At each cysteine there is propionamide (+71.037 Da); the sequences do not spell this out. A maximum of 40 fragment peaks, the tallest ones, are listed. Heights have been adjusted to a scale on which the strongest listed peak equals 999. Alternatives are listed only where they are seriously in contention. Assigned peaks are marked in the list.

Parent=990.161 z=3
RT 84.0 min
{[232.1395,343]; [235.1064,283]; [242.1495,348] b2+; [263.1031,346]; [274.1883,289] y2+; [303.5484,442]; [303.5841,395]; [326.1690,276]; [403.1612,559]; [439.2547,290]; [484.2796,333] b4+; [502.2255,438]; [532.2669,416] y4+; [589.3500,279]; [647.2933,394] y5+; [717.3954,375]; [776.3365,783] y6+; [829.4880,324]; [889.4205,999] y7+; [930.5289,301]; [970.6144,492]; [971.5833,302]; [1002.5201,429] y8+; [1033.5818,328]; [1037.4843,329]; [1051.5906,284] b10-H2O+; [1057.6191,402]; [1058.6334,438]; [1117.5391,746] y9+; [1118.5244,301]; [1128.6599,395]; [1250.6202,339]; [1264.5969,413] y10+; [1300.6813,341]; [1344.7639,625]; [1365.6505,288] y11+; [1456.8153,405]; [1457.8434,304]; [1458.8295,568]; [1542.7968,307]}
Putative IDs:
1) QILEILNSTGIEYETFDILEDEEVR: 90%
Matched intensity: 35%
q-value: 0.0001
Protein: Glutaredoxin-3 (GLRX3, Q58DA7)
Protein positions: 265-289
Organism: Bos taurus
Residues whose order the peaks leave open: Q1-I2, L3-E4, I5-E14, V24-R25

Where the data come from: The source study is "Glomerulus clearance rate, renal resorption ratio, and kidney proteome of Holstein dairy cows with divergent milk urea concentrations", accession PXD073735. Source species: Bos taurus. Conditions of this sample: strain: German Holstein; material: kidney cortex and medulla; medium: total mixed ration, 15% crude protein. The digest was prepared with trypsin. Acquisition instrument: Q Exactive HF.